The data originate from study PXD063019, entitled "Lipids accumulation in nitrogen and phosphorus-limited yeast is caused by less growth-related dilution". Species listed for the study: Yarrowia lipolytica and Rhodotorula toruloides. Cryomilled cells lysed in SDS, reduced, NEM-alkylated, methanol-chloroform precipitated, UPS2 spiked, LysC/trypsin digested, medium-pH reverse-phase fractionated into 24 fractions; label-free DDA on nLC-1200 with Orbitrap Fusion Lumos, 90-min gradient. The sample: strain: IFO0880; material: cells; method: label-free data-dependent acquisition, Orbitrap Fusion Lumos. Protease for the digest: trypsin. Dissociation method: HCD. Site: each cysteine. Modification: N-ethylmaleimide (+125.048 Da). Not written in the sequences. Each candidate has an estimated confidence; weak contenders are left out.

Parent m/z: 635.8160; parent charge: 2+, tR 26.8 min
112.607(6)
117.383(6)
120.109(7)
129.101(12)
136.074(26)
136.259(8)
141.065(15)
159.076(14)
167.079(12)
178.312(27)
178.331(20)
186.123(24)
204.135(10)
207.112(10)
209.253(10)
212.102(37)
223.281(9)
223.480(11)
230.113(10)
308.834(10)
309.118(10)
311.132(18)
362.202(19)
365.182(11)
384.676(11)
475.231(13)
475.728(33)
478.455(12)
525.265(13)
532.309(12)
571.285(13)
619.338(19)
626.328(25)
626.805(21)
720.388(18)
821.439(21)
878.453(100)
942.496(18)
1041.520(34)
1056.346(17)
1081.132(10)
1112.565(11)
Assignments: 204.135 = y2+ | 362.202 = y4+ | 532.309 = y6+ | 619.338 = y7+ | 720.388 = y8+ | 821.439 = y9+ | 878.453 = y10+ | 1041.520 = y11+ | 1112.565 = y12+ | 159.076 = b2+ | 230.113 = b3+ | 129.101 = y1-H2O+ | 186.123 = y2-H2O+ | 141.065 = b2-H2O+ | 212.102 = b3-H2O+ | 626.805 = p-H2O++ | 136.074 = imm(Y)
Putative peptide: GTAYGTTSGISAGK
Match confidence: very strong
Modified residues: none | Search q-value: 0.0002